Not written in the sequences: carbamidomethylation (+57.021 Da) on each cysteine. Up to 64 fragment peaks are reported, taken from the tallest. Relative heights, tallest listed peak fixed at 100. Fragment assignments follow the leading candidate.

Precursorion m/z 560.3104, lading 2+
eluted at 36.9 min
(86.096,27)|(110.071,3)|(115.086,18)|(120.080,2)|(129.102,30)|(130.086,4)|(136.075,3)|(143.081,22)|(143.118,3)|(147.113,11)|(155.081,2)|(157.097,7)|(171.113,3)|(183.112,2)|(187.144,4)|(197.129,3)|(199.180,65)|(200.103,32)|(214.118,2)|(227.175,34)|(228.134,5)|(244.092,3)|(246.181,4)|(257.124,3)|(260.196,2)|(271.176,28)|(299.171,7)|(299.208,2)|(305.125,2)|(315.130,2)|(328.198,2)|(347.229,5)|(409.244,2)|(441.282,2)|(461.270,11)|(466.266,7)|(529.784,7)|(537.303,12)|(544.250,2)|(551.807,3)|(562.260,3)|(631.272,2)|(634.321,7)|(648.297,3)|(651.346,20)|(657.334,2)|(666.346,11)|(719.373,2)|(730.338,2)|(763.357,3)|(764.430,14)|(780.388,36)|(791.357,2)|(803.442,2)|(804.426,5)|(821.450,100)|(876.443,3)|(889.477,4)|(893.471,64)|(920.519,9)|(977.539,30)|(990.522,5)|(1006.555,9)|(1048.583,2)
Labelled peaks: imm(L/I) 86.096; a2 115.086; y1-H2O 129.102; y1-NH3 130.086; b2 143.081; GL-CO internal 143.118; y1 147.113; GV internal 157.097; GL internal 171.113; b3 200.103; GVG internal 214.118; AGV internal 228.134; y2 260.196; a4 271.176; b4 299.171; W[Trp->Kynurenin]N internal 305.125; y3 347.229; y4 461.270; y5-NH3 634.321; y5 651.346; y6 764.430; y7-H2O 803.442; y7-NH3 804.426; y7 821.450; y8 920.519; y9 977.539; y10 1048.583
Suggested sequence: AAGVGLW[Trp->Kynurenin]NSIK
Certainty: toss-up
Other candidates: AAGVGIW[Trp->Kynurenin]NSIK (toss-up)
The sequence fits with Ile and with Leu.

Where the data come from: organism=Prevotella intermedia ATCC 25611 = DSM 20706. Sample details: strain: ATCC 25611. Digestion protease: trypsin. Data were collected on Orbitrap Fusion Lumos.